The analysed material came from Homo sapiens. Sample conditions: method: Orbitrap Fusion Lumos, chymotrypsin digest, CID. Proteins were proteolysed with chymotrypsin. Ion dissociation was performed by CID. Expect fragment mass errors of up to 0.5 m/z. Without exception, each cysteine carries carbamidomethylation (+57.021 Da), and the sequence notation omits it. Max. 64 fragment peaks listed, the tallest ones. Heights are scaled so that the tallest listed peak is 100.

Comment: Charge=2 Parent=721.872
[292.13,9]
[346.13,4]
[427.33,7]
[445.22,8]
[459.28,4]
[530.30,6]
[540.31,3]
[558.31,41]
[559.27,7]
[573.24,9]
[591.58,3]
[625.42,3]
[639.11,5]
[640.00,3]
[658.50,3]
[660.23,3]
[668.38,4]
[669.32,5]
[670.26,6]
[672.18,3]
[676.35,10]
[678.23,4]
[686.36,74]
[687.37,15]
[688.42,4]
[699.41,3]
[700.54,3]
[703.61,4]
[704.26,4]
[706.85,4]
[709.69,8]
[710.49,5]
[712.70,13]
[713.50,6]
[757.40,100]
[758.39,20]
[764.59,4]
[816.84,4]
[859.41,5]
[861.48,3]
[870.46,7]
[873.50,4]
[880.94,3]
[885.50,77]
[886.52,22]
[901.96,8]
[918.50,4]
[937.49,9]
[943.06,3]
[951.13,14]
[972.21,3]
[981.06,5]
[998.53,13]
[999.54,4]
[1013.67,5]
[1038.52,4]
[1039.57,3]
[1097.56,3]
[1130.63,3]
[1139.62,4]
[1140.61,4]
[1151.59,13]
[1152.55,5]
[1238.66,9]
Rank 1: MDVVLQPSPALSW
Conf.: high
Mods: none
Formula: C66H103N15O19S
Calculated mass: 1441.7275 Da
Intensity explained: 75%
Bonds covered: 8 of 12
Taxon: Homo sapiens
Measured neutral mass: 1441.729 Da
Residues the ladder does not order: M1-V3, P7-S8, P9-A10
Assigned peaks: y2 = 292.13; y5 = 573.24; y7 = 757.40; y8 = 885.50; y9 = 998.53; y10 = 1097.56; b3 = 346.13; b4 = 445.22; b5 = 558.31; b6 = 686.36; b8 = 870.46; b10 = 1038.52; b11 = 1151.59; b12 = 1238.66; y4-NH3 = 459.28; b4-H2O = 427.33; b5-H2O = 540.31; b6-H2O = 668.38; b6-NH3 = 669.32; a5 = 530.30; parent-H2O++ = 712.70; b5 isotope = 559.27; b6 isotope = 687.37; y7 isotope = 758.39; y8 isotope = 886.52; y9 isotope = 999.54; b10 isotope = 1039.57; b11 isotope = 1152.55